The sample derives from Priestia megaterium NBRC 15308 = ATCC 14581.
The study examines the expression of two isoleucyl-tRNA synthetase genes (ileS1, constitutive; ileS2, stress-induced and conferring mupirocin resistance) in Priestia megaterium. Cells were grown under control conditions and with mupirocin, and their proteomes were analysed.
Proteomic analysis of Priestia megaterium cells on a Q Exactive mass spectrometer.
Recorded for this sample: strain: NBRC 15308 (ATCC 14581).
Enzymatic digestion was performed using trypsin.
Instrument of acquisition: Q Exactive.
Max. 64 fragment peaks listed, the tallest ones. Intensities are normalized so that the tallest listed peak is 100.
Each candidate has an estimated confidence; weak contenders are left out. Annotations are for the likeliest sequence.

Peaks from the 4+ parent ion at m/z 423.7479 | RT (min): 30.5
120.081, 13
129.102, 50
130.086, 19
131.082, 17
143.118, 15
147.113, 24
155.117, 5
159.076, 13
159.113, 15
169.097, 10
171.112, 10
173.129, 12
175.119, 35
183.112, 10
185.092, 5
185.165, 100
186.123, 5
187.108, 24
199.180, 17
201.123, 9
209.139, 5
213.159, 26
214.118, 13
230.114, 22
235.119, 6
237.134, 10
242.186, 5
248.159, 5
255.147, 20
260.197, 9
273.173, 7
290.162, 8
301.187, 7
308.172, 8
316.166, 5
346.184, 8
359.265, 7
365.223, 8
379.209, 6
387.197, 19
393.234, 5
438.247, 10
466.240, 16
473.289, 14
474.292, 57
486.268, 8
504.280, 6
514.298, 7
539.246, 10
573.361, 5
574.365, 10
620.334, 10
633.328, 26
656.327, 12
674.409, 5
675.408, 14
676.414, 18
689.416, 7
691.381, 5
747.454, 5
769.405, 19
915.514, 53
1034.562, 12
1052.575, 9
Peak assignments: {"y1 +K": 147.113, "y2 +L": 260.197, "y3 +V": 359.265, "y4 +D": 474.292, "y6 +SK": 689.416, "y8 +PE": 915.514, "y9 +H": 1052.575, "b2 +VL": 213.159, "y1-H2O": 129.102, "y1-NH3": 130.086, "y2-H2O": 242.186, "y9-H2O": 1034.562, "a2": 185.165, "internal SAA": 230.114, "internal AVH": 308.172, "internal AAVH": 379.209, "internal PESKDV": 656.327}
Top hit: VLVSAAVHPESKDVLK
Estimated probability: 99%
Mods: none
Elemental formula: C76H130N20O23
Theoretical neutral mass: 1690.9618 Da
Explained intensity: 45%
Cleavages seen: 8 of 15
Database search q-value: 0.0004
Observed mass: 1690.962 Da
Stretches of unproven order: V1-L2, V3-V7, P9-E10, S11-K12